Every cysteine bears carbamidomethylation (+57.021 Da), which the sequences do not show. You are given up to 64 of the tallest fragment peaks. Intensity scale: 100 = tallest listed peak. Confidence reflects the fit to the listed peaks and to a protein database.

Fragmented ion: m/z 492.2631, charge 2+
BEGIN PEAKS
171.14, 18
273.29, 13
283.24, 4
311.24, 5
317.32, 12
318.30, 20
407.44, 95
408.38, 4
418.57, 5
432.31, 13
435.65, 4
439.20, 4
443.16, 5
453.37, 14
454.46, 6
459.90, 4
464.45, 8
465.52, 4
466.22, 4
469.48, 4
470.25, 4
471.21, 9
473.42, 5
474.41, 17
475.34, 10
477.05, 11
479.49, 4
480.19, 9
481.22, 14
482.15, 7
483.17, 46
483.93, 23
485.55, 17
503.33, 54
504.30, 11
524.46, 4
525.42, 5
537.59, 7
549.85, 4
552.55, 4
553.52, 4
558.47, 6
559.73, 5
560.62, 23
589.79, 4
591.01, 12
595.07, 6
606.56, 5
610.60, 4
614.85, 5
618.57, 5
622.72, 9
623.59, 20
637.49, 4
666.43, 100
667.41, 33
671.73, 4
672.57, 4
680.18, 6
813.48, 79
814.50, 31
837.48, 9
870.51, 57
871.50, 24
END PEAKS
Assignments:
317.32 y_3 +GLK
432.31 y_4 +D
503.33 y_5 +A
666.43 y_6 +Y
813.48 y_7 +F
407.44 y_7++
870.51 y_8 +G
171.14 b_2 +LG
318.30 b_3 +F
481.22 b_4 +Y
837.48 b_8
483.17 parent-H2O++
504.30 y_5 13C
814.50 y_7 13C
871.50 y_8 13C
ID: LGFYADGLK [high]
Modified residues: none
Calculated mass: 982.5124 Da
Precursor mass error: -0.7 ppm
Bond coverage: 7 of 8
Observed mass: 982.512 Da

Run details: Species sampled: Magallana gigas. Protease: trypsin. Fragments were measured at unit resolution, so match them within 0.5 m/z.